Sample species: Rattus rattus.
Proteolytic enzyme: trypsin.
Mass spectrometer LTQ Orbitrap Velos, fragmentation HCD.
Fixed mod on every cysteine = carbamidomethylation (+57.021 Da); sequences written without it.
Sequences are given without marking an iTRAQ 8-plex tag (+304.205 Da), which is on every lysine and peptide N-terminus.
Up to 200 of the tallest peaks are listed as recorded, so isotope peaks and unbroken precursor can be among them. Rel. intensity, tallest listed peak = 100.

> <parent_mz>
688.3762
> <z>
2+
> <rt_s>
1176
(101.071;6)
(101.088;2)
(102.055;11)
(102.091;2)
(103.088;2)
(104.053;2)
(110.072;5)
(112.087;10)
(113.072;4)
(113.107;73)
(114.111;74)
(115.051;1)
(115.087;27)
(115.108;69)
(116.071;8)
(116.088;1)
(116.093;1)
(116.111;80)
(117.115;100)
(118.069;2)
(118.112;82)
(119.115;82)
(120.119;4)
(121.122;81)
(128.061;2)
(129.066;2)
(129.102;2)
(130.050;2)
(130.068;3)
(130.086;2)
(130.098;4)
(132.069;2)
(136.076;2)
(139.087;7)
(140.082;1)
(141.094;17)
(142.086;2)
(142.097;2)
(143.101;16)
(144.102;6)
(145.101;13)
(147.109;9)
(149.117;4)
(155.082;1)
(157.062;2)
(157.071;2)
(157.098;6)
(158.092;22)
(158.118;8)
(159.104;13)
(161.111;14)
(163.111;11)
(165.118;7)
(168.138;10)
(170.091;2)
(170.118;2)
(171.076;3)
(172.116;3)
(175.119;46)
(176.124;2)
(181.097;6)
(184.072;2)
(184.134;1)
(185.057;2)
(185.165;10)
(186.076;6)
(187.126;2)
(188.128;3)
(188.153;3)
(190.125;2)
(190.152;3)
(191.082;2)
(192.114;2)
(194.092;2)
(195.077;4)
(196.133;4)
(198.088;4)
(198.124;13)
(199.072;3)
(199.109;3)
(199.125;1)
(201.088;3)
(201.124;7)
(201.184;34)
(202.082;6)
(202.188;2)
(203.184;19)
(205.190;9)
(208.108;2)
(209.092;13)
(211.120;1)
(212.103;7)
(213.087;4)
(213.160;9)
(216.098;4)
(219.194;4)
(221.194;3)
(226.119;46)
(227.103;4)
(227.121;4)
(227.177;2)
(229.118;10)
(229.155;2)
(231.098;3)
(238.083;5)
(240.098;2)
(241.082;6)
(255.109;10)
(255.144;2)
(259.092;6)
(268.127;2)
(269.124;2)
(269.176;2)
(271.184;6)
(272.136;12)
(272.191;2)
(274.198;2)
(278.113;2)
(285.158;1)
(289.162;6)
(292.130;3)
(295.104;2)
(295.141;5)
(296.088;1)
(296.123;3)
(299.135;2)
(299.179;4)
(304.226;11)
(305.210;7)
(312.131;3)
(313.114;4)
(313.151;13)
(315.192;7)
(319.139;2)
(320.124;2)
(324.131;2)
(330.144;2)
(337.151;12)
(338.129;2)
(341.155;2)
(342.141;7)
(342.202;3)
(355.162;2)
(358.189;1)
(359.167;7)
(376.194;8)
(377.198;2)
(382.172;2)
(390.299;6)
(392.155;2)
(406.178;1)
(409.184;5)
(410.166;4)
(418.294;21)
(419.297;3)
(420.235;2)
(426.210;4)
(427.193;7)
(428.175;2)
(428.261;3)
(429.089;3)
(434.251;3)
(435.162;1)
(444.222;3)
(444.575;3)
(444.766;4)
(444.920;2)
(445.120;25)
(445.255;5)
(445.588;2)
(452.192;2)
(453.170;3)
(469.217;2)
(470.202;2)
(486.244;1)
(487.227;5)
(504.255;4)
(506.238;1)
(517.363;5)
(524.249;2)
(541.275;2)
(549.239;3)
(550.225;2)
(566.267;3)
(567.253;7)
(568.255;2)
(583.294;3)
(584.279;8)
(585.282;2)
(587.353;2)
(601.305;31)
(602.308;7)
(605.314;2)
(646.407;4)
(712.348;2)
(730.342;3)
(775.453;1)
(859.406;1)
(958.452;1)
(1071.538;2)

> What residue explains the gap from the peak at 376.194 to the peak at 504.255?
Observed 128.061, residue mass 128.059, matched to glutamine (Q).

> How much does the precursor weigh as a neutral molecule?
That works out to 1374.738 Da: (m/z − 1.00728) × 2.

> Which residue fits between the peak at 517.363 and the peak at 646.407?
The spacing of 129.044 matches glutamate (E), whose residue mass is 129.043.

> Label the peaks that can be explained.
ion	m/z
y1+	175.119
y2+	289.162
y3+	376.194
y4+	504.255
y5+	601.305
y6+	730.342
y8+	958.452
b1+	418.294
b2+	517.363
b3+	646.407
b4+	775.453
y1-NH3+	158.092
y2-NH3+	272.136
y3-H2O+	358.189
y3-NH3+	359.167
y4-H2O+	486.244
y4-NH3+	487.227
y5-H2O+	583.294
y5-NH3+	584.279
a1+	390.299
int. PQS-H2O	295.141
int. QSN-H2O	312.131
int. PQS	313.151
int. QSN	330.144
int. EPQ-H2O	337.151
int. EPQ	355.162
int. PQSN	427.193
imm Q	101.071
imm E	102.055
imm R-NH3	112.087
cleaved tag	305.210
tag reporter	113.107
tag reporter	114.111
tag reporter	115.108
tag reporter	116.111
tag reporter	117.115
tag reporter	118.112
tag reporter	119.115
tag reporter	120.119
tag reporter	121.122
y1+ 13C	176.124
y3+ 13C	377.198
b1+ 13C	419.297
y5-NH3+ 13C	585.282
y5+ 13C	602.308

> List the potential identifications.
IVEEPQSNR
Certainty: 0.99

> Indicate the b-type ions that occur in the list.
b1, b2, b3 and b4.

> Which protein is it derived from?
Serine/threonine-protein kinase OSR1 (Oxsr1, A0A8I5ZNK2, Rattus norvegicus), residues 490 to 498.